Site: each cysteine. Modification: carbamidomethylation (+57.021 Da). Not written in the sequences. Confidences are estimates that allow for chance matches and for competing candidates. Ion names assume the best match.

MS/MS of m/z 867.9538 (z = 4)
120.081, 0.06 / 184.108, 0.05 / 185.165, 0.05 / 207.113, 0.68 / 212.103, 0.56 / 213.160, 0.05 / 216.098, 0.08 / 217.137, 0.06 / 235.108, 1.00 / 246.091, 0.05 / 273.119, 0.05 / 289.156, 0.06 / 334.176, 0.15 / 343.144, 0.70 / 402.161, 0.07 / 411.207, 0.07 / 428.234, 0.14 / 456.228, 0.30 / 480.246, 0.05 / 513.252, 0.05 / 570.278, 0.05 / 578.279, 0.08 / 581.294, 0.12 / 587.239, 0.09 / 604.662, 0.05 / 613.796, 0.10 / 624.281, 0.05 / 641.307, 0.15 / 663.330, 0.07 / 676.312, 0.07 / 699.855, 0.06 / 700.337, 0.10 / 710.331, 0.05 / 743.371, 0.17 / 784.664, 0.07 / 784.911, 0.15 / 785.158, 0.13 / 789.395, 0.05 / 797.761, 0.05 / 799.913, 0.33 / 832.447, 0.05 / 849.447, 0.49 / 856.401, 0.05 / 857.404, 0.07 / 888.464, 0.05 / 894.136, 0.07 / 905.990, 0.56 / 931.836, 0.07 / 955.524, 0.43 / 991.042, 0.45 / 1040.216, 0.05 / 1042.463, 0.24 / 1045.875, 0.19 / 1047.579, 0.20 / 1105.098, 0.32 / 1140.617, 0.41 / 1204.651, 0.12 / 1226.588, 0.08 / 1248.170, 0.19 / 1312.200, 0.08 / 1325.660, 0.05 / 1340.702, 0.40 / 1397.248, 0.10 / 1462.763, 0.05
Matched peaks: y4 480.246, y5 +T 581.294, y6 +E 710.331, y7 +F 857.404, y12(2+) 699.855, y13(2+) +S 743.371, y14(2+) +I 799.913, y15(2+) +V 849.447, y16(2+) +L 905.990, y17(2+) +V 955.524, y18(2+) +A 991.042, y19(2+) +L 1047.579, y20(2+) +D 1105.098, y21(2+) +A 1140.617, y22(2+) +Q 1204.651, y23(2+) +S 1248.170, y23(3+) 832.447, y25(2+) +GA 1312.200, y26(2+) +G 1340.702, y26(3+) 894.136, y27(2+) +I 1397.248, y27(3+) 931.836, y28(2+) +M 1462.763, y30(3+) +PN 1045.875, y30(4+) 784.664, b2 +SF 235.108, b3 +V 334.176, b6 +PNM 676.312, b7 +I 789.395, a2 207.113, internal-PN-CO 184.108, internal-VL-CO 185.165, internal-PN 212.103, internal-VL 213.160, internal-SQ 216.098, internal-NM 246.091, internal-GGAS 273.119, internal-PNM 343.144, internal-SQAD 402.161, internal-PNMI 456.228, internal-PNMIG 513.252, F immonium 120.081, y30(4+) isotope 784.911, y30(4+) 2nd isotope 785.158
Peptide candidates:
1. SFVPNMIGGASQADLAVLVISARKGEFETGFEK [0.99]
Chemical formula: C155H246N40O48S
Theoretical neutral mass: 3467.7759 Da
Mass error: +2.9 ppm
Cleavages seen: 22 of 32

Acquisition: The sample originates from Homo sapiens. Protein digestion was performed with trypsin. Fragmentation: HCD.